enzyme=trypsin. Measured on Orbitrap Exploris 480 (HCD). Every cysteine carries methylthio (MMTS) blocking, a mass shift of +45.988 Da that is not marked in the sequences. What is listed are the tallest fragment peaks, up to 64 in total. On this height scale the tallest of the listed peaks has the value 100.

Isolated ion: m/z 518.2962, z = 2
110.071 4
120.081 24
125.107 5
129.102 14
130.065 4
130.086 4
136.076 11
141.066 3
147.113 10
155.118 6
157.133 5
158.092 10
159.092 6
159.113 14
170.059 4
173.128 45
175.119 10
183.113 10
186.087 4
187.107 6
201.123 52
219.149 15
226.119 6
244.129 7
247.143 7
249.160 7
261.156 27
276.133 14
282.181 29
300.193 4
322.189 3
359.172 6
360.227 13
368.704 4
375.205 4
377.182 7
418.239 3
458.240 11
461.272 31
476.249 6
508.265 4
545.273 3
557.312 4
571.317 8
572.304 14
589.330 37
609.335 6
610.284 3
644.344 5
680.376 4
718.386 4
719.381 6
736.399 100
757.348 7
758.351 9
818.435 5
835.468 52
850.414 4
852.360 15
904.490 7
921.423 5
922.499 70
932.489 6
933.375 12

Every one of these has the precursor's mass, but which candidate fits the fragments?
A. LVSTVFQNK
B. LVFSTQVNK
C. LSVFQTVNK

Final answer: C, LSVFQTVNK. The b and y ion matches total 6 for A, 5 for B and 12 for C.

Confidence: 99%
Matched peaks:
120.081 → imm. F
129.102 → y1-18
130.086 → y1-17
147.113 → y1
159.113 → int(SV-28)
173.128 → a2
183.113 → b2-18
187.107 → int(SV)
201.123 → b2
219.149 → int(VF-28)
244.129 → y2-17
247.143 → int(VF)
261.156 → y2
276.133 → int(FQ)
282.181 → b3-18
300.193 → b3
359.172 → int(FQT-18)
360.227 → y3
368.704 → y6(2+)
375.205 → int(VFQ)
377.182 → int(FQT)
418.239 → y7(2+)
461.272 → y4
476.249 → int(VFQT)
557.312 → b5-18
571.317 → y5-18
572.304 → y5-17
589.330 → y5
718.386 → y6-18
736.399 → y6
818.435 → y7-17
835.468 → y7
904.490 → y8-18
922.499 → y8